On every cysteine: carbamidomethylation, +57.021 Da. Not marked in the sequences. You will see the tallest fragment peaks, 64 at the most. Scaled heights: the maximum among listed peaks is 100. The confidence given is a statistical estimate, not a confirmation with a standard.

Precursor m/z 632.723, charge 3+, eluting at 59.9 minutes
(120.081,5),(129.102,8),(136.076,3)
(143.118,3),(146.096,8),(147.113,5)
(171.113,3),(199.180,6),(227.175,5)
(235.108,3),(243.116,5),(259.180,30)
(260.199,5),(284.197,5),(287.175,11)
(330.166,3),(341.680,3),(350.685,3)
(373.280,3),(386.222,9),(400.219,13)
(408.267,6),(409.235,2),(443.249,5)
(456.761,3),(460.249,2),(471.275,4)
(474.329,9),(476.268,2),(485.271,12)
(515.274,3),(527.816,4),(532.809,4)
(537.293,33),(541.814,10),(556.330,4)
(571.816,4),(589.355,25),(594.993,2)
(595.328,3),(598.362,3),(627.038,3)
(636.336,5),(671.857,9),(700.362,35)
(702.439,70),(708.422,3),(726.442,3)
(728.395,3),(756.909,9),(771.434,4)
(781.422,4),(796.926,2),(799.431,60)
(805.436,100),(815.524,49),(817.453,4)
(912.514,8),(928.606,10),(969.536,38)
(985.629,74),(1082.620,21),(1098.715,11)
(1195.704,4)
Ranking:
1) KLANGTNVLGLLIDTLLK: 0.99
Molecular formula: C86H154N22O25
Calculated mass: 1895.1455 Da
Bonds covered: 10 of 17
Neutral mass: 1895.147 Da
Peak identities: {"y1": 147.113, "y2": 260.199, "y3": 373.280, "y4": 474.329, "y5": 589.355, "y6": 702.439, "y7": 815.524, "y7^2": 408.267, "y8": 928.606, "y9": 985.629, "y10": 1098.715, "y1-18": 129.102, "y14-18^2": 726.442, "b7-17^2": 341.680, "b8-17": 781.422, "b10-17^2": 476.268, "b11-17^2": 532.809, "internal LGL": 284.197, "internal IDT": 330.166, "internal LIDT": 443.249}

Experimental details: Experimental condition: run type: standard. The peptide ions were fragmented by HCD. Source: synthetic peptides.